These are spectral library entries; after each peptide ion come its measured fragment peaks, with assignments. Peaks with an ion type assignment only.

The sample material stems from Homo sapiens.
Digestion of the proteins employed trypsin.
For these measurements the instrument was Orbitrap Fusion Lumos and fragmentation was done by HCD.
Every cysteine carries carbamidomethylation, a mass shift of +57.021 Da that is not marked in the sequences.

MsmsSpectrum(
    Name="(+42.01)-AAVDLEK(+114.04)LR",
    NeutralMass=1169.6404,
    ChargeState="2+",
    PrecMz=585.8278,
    mz_array=[143.117, 171.112, 175.119, 185.092, 215.102, 256.165, 284.160, 286.139, 288.204, 386.736, 399.188, 444.253, 493.786, 530.342, 600.300, 659.383, 772.467, 869.478, 870.469, 887.494, 986.566],
    intensity_array=[0.11, 0.06, 0.08, 0.23, 0.03, 0.11, 0.10, 0.10, 0.07, 0.04, 0.09, 0.04, 0.04, 0.14, 0.03, 0.27, 0.29, 0.03, 0.02, 1.00, 0.12],
    ion=["internal AV-CO", "internal AV", "y1+", "b2+", "internal VD", "a3+", "b3+", "internal AVD", "y2+", "y5++", "b4+", "y6++", "y7++", "y3+", "internal DLEK(+114.04)", "y4+", "y5+", "y6-H2O+", "y6-NH3+", "y6+", "y7+"]
)
Chance of being right: 99%